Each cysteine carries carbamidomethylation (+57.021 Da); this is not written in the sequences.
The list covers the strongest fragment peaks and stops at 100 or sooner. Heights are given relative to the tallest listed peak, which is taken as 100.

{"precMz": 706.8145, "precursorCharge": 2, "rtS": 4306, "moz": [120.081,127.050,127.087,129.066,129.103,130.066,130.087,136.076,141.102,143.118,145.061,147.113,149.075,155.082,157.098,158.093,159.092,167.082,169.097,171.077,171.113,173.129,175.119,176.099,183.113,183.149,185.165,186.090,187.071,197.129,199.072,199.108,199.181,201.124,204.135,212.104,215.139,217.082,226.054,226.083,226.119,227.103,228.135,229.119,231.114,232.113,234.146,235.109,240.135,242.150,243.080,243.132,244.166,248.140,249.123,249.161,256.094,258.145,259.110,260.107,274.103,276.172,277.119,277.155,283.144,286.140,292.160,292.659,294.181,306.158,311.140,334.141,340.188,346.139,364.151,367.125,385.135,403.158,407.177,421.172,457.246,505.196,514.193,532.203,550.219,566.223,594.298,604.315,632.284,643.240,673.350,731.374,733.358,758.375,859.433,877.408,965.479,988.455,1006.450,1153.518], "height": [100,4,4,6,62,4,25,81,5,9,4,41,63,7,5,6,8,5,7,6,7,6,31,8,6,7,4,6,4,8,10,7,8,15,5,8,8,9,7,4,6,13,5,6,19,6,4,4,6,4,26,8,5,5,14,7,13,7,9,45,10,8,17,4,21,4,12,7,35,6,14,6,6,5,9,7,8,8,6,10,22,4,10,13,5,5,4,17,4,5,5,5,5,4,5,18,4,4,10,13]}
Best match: MQFEGSEFYFK
Match confidence: very high
PTMs: none
Chemical formula: C67H89N13O19S
Monoisotopic mass: 1411.6118 Da
Matched intensity: 49%
Cleavages seen: 8 of 10
Source protein: DNA polymerase III subunit alpha (dnaE, Q73IZ1)
Location: 238-248
Species: Treponema denticola
Stretches of unproven order: M1-Q2, G5-S6
Peaks accounted for:
- imm. F, 120.08
- y1-H2O+, 129.10
- y1-NH3+, 130.09
- imm. Y, 136.08
- y1+, 147.11
- a2+, 232.11
- b2-NH3+, 243.08
- int EGS-H2O, 256.09
- b2+, 260.11
- int EGS, 274.10
- y2-H2O+, 276.17
- y2-NH3+, 277.16
- y2+, 294.18
- int FEG, 334.14
- int SEF-H2O, 346.14
- int SEF, 364.15
- b3+, 407.18
- int FEGS, 421.17
- y3+, 457.25
- y4+, 604.32
- y10-H2O++, 632.28
- y5+, 733.36
- y7+, 877.41
- y8-H2O+, 988.46
- y8+, 1006.45
- y9+, 1153.52

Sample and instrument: The origin of the sample is Treponema denticola ATCC 35405. The sample: strain: ATCC 35405. The sample was digested using trypsin. Instrument and fragmentation method: Q Exactive, HCD.